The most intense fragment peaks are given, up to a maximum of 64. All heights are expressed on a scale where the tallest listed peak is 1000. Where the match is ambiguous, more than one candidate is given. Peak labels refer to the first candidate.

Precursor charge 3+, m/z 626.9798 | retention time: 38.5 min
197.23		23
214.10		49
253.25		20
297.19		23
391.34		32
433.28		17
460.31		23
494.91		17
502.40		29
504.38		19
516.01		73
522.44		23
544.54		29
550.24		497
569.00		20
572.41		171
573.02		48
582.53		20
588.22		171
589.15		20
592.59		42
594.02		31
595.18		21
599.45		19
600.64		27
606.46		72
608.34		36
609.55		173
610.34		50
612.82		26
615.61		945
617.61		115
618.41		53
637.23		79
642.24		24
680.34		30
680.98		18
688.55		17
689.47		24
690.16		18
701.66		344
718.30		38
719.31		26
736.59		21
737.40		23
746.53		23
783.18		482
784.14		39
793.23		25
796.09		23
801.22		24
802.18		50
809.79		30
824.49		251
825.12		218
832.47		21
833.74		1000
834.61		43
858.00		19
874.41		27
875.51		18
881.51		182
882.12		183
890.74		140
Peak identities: y13 2+ = 833.74, y12 2+ = 783.18, y11 2+ = 701.66, y13-H2O 2+ = 824.49, y14-H2O 2+ = 881.51, y9 2+ = 572.41, y14-H2O 3+ = 588.22, y14 2+ = 890.74, y8 2+ = 516.01, b2 = 214.10, b6-H2O = 718.30, y4 = 502.40, y7 = 874.41, b11 2+ = 689.47, b4-H2O = 460.31, b3-H2O = 297.19, y7 isotope = 875.51
Proposed peptide: VNTYEELRENELQNK, probability 0.99
Chemical formula: C79H127N23O30; Calculated mass: 1877.9119 Da; Precursor mass error: +3.0 ppm; Cleavages seen: 8 of 14; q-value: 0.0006; Order taken from the database: E9-E11, L12-K15

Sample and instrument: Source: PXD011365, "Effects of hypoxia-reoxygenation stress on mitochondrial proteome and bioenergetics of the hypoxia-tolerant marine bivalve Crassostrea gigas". Sample species: Magallana gigas. Sample details: material: gill mitochondria. The digest was prepared with trypsin. Fragmentation | CID. Low-resolution MS/MS; allow 0.5 m/z on fragment masses.